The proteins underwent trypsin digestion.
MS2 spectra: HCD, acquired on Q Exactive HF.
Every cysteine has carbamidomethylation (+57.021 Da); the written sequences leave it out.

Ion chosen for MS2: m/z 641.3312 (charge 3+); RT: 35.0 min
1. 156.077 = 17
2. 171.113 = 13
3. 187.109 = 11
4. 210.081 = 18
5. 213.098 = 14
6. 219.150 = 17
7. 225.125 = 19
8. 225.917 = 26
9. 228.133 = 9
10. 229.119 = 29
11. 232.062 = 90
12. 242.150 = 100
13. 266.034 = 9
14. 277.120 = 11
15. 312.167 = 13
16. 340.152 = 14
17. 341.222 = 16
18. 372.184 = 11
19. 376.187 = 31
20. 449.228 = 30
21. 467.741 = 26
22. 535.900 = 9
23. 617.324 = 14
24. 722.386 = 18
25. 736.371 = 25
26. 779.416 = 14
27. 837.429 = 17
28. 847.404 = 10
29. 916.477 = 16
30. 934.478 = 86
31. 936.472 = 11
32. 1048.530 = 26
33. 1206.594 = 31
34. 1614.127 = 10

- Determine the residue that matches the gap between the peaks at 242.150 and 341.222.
  The spacing of 99.072 matches valine (V), whose residue mass is 99.068.

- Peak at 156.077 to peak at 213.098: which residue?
  Gap 57.021: glycine (G), residue mass 57.021.

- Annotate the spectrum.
  y1+ +H at 156.077, y2+ +G at 213.098, y3+ +V at 312.167, y4+ +H at 449.228, y7+ +SSL at 736.371, y8+ +T at 837.429, y9+ +P at 934.478, y9++ at 467.741, y10+ +N at 1048.530, y12+ +SA at 1206.594, b2+ +IQ at 242.150, b3+ +V at 341.222, b5+ +EF at 617.324, y9-H2O+ at 916.477, b2-NH3+ at 225.125, internal VS at 187.109, internal QV at 228.133, internal VE at 229.119, internal EF at 277.120, internal VEF at 376.187

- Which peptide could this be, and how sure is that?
  * IQVEFVSANPTSSLHVGH - 99%

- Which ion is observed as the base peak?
  At m/z 242.150: b2+, corresponding to the first 2 residues (IQ), charge 1+.

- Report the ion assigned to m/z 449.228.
  At m/z 449.228: y4+, corresponding to the last 4 residues (HVGH), charge 1+.

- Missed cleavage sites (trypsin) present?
  None present.